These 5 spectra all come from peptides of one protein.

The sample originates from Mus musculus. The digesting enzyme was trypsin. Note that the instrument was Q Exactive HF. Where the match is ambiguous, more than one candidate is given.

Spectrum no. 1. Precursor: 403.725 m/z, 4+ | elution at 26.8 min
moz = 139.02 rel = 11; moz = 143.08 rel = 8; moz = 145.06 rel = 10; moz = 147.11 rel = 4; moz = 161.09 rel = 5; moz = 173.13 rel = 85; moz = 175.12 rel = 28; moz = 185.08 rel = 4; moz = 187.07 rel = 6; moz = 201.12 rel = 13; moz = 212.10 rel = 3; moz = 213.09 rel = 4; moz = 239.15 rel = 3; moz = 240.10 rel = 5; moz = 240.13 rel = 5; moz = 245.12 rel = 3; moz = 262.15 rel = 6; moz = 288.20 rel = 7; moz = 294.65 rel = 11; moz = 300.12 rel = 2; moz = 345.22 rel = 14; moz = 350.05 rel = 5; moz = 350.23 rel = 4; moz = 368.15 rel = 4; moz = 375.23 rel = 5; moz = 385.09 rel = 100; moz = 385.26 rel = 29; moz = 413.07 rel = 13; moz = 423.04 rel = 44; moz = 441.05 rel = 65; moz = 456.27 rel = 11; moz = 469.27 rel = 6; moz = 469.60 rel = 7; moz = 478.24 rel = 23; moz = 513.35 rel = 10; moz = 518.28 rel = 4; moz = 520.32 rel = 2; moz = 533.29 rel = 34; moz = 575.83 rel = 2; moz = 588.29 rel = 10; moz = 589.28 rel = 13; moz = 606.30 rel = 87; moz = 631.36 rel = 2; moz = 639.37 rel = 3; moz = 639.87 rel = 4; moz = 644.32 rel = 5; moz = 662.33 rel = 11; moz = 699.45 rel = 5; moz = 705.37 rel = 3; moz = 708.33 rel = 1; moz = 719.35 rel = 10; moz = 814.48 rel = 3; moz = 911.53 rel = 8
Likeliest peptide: STQQQKPDSVKPLR - 99%
Marked peaks: {"385.26": "y3", "175.12": "y1", "456.27": "y8(2+)", "513.35": "y4", "911.53": "y8", "288.20": "y2", "161.09": "a2", "699.45": "y6", "350.23": "y6(2+)", "639.87": "y11-NH3(2+)", "639.37": "y11-H2O(2+)", "814.48": "y7", "575.83": "y10-NH3(2+)", "520.32": "y9(2+)", "300.12": "b3-NH3"}
Likely co-fragmented peptide: SGEGMGIR [z=2] - b2 145.06, y3 345.22, y5 533.29, y6 662.33, y7 719.35

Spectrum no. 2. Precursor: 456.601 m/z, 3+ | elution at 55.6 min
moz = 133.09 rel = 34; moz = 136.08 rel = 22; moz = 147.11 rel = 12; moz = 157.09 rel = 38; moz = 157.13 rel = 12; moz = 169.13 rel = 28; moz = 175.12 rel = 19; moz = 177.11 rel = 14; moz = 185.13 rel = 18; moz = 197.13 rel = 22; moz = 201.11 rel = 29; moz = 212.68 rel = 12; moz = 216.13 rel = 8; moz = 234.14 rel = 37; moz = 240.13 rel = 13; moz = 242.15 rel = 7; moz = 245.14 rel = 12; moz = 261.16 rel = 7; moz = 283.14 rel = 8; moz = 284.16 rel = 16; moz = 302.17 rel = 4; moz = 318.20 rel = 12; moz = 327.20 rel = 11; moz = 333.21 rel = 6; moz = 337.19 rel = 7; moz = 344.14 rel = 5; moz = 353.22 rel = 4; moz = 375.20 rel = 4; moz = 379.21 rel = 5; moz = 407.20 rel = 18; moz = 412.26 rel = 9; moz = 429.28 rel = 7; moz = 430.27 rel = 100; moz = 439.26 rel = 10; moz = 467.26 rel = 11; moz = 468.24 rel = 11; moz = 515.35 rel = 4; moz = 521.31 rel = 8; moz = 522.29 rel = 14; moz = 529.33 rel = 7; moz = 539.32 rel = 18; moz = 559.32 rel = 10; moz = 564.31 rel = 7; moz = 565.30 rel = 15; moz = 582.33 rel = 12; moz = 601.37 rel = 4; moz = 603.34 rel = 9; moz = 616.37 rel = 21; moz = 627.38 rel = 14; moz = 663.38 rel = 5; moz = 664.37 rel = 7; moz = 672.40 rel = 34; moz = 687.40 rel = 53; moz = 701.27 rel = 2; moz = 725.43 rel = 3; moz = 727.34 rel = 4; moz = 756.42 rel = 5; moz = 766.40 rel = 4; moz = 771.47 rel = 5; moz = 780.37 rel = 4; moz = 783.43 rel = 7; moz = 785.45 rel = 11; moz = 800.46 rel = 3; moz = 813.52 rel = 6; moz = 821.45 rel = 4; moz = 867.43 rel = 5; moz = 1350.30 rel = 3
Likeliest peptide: QKIDPVASVPVSK - 99%
Marked peaks: {"430.27": "y4", "687.40": "y7", "234.14": "y2", "169.13": "internal PV-CO", "197.13": "internal PV", "616.37": "y6", "284.16": "internal SVP", "565.30": "b5-NH3", "177.11": "b3-NH3(2+)", "240.13": "b2-NH3", "147.11": "y1", "582.33": "b5", "467.26": "b4-H2O", "468.24": "b4-NH3", "412.26": "y4-H2O", "216.13": "y2-H2O", "664.37": "b6-NH3", "529.33": "y5", "564.31": "b5-H2O", "333.21": "y3", "663.38": "b6-H2O", "353.22": "b3-NH3", "821.45": "b8-H2O"}

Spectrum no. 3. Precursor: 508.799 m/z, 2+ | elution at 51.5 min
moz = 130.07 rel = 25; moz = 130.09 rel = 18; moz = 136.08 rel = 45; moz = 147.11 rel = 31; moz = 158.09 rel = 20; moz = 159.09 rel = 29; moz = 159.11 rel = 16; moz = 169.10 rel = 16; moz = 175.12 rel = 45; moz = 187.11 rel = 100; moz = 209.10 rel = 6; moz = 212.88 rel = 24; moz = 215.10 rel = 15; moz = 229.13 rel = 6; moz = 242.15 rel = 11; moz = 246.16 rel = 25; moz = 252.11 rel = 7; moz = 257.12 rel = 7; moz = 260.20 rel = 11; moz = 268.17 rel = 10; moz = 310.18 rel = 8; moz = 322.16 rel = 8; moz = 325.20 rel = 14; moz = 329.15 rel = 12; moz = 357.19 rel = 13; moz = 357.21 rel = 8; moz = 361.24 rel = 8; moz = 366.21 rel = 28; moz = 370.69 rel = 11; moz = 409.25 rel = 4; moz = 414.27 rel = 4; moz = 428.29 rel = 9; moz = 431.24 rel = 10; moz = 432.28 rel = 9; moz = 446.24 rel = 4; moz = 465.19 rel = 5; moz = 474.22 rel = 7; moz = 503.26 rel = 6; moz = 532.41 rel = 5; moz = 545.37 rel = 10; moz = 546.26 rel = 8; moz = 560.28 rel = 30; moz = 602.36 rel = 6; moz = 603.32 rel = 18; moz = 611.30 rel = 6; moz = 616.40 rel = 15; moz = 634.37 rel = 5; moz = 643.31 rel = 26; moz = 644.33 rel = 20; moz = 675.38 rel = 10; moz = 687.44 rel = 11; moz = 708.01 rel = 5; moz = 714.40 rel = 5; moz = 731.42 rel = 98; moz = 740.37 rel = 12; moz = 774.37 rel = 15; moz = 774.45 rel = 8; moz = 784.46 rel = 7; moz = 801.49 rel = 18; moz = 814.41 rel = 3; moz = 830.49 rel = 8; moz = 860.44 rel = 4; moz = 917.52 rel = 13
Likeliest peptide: VSVPARPYK - 99%
Marked peaks: {"187.11": "b2", "731.42": "y6", "136.08": "Y immonium", "147.11": "y1", "366.21": "y6(2+)", "130.09": "y1-NH3", "159.11": "a2", "169.10": "b2-H2O", "325.20": "internal PAR", "917.52": "y8", "268.17": "b3-H2O", "830.49": "y7", "310.18": "y2", "634.37": "y5", "714.40": "y6-NH3"}

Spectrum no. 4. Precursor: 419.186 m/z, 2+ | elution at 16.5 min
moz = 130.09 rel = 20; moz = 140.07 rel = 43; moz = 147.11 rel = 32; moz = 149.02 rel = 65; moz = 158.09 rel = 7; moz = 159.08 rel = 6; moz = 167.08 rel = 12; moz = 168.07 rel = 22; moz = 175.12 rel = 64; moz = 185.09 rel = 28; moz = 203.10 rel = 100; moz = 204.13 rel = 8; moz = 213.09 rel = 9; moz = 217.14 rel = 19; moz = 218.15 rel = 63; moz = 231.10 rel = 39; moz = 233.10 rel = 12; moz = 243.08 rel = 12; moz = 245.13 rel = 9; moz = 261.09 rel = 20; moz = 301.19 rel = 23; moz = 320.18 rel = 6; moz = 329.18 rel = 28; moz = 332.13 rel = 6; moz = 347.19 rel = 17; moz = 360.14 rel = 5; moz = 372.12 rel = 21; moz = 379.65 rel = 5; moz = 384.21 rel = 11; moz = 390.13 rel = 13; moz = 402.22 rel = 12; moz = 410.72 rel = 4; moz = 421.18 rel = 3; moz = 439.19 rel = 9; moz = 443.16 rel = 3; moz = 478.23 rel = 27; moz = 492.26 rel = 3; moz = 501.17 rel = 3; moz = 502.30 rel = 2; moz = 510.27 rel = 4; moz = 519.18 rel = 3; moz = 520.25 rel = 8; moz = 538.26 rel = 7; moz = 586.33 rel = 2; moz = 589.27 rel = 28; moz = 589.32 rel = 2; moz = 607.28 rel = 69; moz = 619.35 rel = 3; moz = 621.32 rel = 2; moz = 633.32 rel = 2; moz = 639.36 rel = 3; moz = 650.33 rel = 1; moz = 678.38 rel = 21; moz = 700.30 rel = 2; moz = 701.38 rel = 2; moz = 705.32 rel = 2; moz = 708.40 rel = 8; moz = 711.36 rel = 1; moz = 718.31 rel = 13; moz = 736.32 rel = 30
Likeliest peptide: TEEMEAK - 99%
Marked peaks: {"203.10": "a2", "607.28": "y5", "218.15": "y2", "231.10": "b2", "147.11": "y1", "736.32": "y6", "589.27": "y5-H2O", "329.18": "y3-H2O", "478.23": "y4", "372.12": "internal EEM-H2O", "261.09": "internal EM", "130.09": "y1-NH3", "347.19": "y3", "390.13": "internal EEM", "718.31": "y6-H2O", "243.08": "internal EM-H2O", "233.10": "internal EM-CO", "213.09": "b2-H2O", "332.13": "internal MEA", "360.14": "b3", "519.18": "internal EEME"}

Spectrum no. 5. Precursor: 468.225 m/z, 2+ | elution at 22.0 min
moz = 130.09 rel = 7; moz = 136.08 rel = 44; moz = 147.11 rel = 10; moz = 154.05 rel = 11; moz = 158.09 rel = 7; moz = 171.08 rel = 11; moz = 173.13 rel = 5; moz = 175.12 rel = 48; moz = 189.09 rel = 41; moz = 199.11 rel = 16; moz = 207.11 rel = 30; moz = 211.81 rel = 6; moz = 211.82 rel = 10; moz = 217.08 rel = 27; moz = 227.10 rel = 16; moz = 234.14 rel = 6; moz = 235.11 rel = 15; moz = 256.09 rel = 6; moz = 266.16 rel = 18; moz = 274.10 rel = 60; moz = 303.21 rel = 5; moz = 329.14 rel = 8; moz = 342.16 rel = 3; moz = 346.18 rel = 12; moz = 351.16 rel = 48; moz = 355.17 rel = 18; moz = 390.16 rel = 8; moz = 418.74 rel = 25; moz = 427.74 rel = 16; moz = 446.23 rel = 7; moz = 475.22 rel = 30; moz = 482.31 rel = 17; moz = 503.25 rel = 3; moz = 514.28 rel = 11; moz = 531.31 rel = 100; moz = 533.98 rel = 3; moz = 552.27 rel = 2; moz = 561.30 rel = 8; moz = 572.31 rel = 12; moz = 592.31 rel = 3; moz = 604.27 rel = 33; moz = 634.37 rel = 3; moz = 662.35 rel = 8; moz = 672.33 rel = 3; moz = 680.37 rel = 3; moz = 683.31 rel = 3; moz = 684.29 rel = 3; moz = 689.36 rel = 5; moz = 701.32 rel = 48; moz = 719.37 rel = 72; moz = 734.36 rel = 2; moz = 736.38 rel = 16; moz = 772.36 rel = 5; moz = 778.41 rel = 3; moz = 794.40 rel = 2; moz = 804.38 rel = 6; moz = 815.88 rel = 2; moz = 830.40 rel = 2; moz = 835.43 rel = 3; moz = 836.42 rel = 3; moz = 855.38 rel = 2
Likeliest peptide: SEGMPMKR - 99%
Marked peaks: {"531.31": "y4", "719.37": "y6", "274.10": "b3", "175.12": "y1", "189.09": "a2", "217.08": "b2", "266.16": "y4(2+)", "514.28": "y4-NH3", "662.35": "y5", "158.09": "y1-NH3", "256.09": "b3-H2O", "303.21": "y2", "830.40": "y7-H2O"}
Likely co-fragmented peptide: YAPEEGNR [z=2] - b2 235.11, y3 346.18, y4 475.22, y5 604.27, y6 701.32, y7 772.36

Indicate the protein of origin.
Proliferation marker protein Ki-67 (Mki67, E9PVX6).